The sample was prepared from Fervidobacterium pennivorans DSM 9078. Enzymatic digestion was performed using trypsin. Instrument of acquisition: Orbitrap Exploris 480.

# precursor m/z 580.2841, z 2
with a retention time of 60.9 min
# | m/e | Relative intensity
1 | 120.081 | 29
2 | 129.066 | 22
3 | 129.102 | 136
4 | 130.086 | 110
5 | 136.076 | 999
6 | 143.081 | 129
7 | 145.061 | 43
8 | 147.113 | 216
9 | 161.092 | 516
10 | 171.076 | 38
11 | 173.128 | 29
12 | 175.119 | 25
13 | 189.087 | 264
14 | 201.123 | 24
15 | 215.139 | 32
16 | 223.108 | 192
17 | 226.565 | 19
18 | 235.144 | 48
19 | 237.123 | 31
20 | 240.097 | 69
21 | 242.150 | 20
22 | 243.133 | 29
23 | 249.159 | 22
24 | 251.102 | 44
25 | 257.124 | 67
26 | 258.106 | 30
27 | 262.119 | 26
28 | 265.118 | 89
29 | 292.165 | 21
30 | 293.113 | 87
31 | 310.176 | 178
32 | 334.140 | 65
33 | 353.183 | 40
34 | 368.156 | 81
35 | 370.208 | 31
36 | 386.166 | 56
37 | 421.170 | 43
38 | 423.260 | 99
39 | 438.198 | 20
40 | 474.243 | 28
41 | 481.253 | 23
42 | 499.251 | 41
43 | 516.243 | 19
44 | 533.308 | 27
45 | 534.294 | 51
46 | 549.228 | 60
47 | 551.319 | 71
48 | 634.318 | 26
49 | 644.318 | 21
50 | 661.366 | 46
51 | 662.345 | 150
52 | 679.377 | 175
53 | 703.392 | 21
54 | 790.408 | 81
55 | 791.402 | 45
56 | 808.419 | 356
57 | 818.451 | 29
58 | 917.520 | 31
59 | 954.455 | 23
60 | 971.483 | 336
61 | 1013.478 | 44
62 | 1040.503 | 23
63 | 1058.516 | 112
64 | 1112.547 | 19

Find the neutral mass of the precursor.
Result 1158.554 Da; calc: (m/z − 1.00728) × 2.

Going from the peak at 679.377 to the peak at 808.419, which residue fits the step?
The match is glutamate (E): gap 129.042, residue mass 129.043.

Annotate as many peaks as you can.
147.11	y1
310.18	y2
423.26	y3
551.32	y4
679.38	y5
808.42	y6
971.48	y7
1058.52	y8
189.09	b2
129.10	y1-H2O
130.09	y1-NH3
292.17	y2-H2O
533.31	y4-H2O
534.29	y4-NH3
662.35	y5-NH3
790.41	y6-H2O
954.46	y7-NH3
1040.50	y8-H2O
171.08	b2-H2O
334.14	b3-H2O
161.09	a2
223.11	internal SY-CO
240.10	internal EQ-H2O
242.15	internal QL
251.10	internal SY
257.12	internal QQ
258.11	internal EQ
265.12	internal YE-CO
293.11	internal YE
368.16	internal EQQ-H2O
370.21	internal QQL
386.17	internal EQQ
421.17	internal YEQ
499.25	internal EQQL
549.23	internal YEQQ
136.08	Imm-Y

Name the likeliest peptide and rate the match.
TSYEQQLYK - 99%

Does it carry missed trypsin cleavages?
No missed sites.

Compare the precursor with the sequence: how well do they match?
By calculation the m/z is 580.2851, which means an error of -1.8 ppm.

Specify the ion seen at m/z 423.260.
The ion y3 accounts for m/z 423.260: the last 3 residues (LYK), charge 1+.

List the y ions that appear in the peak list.
y1, y2, y3, y4, y5, y6, y7 and y8.